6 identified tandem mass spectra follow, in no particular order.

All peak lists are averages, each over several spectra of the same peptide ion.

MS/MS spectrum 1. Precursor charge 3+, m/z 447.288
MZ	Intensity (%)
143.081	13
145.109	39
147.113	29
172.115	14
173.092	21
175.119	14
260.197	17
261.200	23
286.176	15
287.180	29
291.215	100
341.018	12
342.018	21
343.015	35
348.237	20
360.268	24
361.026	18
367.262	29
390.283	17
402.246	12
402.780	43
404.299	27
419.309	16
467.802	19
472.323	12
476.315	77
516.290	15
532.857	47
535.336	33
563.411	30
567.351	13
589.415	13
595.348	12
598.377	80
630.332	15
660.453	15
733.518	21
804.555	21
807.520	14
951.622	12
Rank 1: [iTRAQ4plex]-MIFAGIK[iTRAQ4plex]K[iTRAQ4plex] - 99%
Molecular formula: C55[13C]9H110N13[15N]3O12S
Peak assignments:
145.109 whole tag
291.215 y1+
367.262 y4++
402.780 y5++
467.802 y6-NH3++
476.315 y6++
532.857 y7++
563.411 y2+
733.518 y4+
804.555 y5+
951.622 y6+

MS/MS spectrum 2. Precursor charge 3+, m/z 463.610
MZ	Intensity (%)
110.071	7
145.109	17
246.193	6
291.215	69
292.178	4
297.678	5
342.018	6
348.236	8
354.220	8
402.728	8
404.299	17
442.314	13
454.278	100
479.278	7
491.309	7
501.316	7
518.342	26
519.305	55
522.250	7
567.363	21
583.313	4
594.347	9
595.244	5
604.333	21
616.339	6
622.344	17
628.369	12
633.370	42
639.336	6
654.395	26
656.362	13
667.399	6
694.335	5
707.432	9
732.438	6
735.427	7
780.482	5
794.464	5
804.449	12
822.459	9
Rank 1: [iTRAQ4plex]-RFSSISIYK[iTRAQ4plex] - 99%
Molecular formula: C59[13C]6H105N15[15N]2O16
Peak assignments:
145.109 whole tag
291.215 y1+
402.728 b6-H2O++
454.278 y2+
567.363 y3+
594.347 a4+
604.333 b4-H2O+
622.344 b4+
654.395 y4+
707.432 a5+
735.427 b5+
794.464 a6+
804.449 b6-H2O+
822.459 b6+

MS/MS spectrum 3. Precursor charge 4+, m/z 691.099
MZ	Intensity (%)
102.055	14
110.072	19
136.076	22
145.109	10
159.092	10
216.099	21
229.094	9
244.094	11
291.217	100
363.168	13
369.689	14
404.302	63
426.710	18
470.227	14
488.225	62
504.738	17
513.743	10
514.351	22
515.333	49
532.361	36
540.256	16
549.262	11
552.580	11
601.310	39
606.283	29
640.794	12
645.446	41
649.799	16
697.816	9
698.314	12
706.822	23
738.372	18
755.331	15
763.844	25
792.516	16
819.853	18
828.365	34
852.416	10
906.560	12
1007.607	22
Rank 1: [iTRAQ4plex]-NNDIHNSSANSNNEVTNFIQIK[iTRAQ4plex] - 99%
Molecular formula: C110[13C]6H185N35[15N]2O41
Peak assignments:
102.055 imm E
110.072 imm H
145.109 whole tag
216.099 TN internal
229.094 NN internal
244.094 NE internal
291.217 y1+
363.168 TNF internal
369.689 b5++
404.302 y2+
426.710 b6++
470.227 b7++
488.225 b3+
504.738 b8-H2O++
513.743 b8++
514.351 y3-H2O+
515.333 y3-NH3+
532.361 y3+
540.256 b9-H2O++
549.262 b9++
601.310 b4+
606.283 b10++
640.794 b11-H2O++
645.446 y4+
649.799 b11++
697.816 b12-H2O++
698.314 b12-NH3++
706.822 b12++
738.372 b5+
755.331 b13-NH3++
763.844 b13++
792.516 y5+
819.853 b14-NH3++
828.365 b14++
852.416 b6+
906.560 y6+
1007.607 y7+

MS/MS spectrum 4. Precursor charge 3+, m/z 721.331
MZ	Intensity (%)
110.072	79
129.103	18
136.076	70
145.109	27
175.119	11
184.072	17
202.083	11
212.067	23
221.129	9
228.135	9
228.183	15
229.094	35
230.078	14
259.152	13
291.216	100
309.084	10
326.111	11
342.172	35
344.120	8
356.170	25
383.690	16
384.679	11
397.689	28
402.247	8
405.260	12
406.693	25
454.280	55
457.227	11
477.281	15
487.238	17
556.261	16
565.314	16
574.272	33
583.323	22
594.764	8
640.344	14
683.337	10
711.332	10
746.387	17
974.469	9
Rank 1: [iTRAQ4plex]-NNNSHTFNDNNYEYK[iTRAQ4plex] - 99%
Molecular formula: C87[13C]6H132N26[15N]2O32
Peak assignments:
110.072 imm H
136.076 imm Y
145.109 whole tag
184.072 NS-H2O internal
202.083 NS internal
229.094 NN internal
230.078 ND internal
259.152 b1+
291.216 y1+
344.120 NDN internal
356.170 b5++
397.689 b6-H2O++
406.693 b6++
454.280 y2+
487.238 b3+
556.261 b4-H2O+
565.314 y3-H2O+
574.272 b4+
583.323 y3+
594.764 b9++
683.337 a5+
711.332 b5+
746.387 y4+
974.469 y6+

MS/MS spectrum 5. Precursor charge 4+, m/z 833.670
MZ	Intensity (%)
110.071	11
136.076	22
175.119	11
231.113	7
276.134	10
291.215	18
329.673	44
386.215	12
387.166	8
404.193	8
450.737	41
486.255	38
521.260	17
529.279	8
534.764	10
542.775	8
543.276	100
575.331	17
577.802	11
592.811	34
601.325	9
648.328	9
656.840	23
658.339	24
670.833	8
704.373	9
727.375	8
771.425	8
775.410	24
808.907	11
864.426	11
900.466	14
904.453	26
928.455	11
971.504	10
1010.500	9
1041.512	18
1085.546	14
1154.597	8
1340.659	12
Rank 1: [iTRAQ4plex]-RQNDLEANVQFQQYLADLHEAETWIR - 99%
Molecular formula: C144[13C]3H223N42[15N]O46
Peak assignments:
110.071 imm H
136.076 imm Y
175.119 y1+
276.134 QF internal
329.673 b4++
386.215 b5++
404.193 QFQ internal
450.737 b6++
486.255 b7++
521.260 y8++
534.764 b8-NH3++
543.276 b8++
575.331 y4+
577.802 y9++
592.811 b9++
648.328 b10-NH3++
656.840 b10++
658.339 b4+
670.833 y11++
704.373 y5+
727.375 y12++
771.425 b5+
775.410 y6+
808.907 y13++
864.426 y14-NH3++
900.466 b6+
904.453 y7+
928.455 y15-NH3++
971.504 b7+
1010.500 y16++
1041.512 y8+
1085.546 b8+
1154.597 y9+
1340.659 y11+

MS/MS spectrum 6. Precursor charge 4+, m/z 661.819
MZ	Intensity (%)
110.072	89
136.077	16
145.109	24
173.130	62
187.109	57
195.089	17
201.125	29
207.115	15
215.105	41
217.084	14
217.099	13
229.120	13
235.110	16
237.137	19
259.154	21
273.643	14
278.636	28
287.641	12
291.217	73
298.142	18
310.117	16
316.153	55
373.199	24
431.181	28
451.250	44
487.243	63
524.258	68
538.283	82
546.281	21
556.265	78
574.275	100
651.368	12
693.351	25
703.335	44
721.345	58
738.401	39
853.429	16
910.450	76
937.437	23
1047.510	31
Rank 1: [iTRAQ4plex]-NNNSFFSIDVTDVHGDSISC[Carbamidomethyl]K[iTRAQ4plex] - 99%
Molecular formula: C107[13C]6H174N30[15N]2O39S
Peak assignments:
110.072 imm H
145.109 whole tag
173.130 SI-CO internal
187.109 DV-CO internal
195.089 HG internal
201.125 SI internal
207.115 SF-CO internal
215.105 DV internal
217.084 TD internal
217.099 SF-H2O internal
229.120 ID internal
235.110 SF internal
237.137 VH internal
259.154 b1+
291.217 y1+
298.142 SID-H2O internal
310.117 HGD internal
316.153 SID internal
373.199 b2+
431.181 DVTD internal
451.250 y2+
487.243 b3+
524.258 y8++
538.283 y3+
546.281 a4+
556.265 b4-H2O+
574.275 b4+
651.368 y4+
693.351 a5+
703.335 b5-H2O+
721.345 b5+
738.401 y5+
853.429 y6+
910.450 y7+
937.437 b7-H2O+
1047.510 y8+

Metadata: Biological source: Plasmodium falciparum. Tandem mass spectra were obtained by HCD.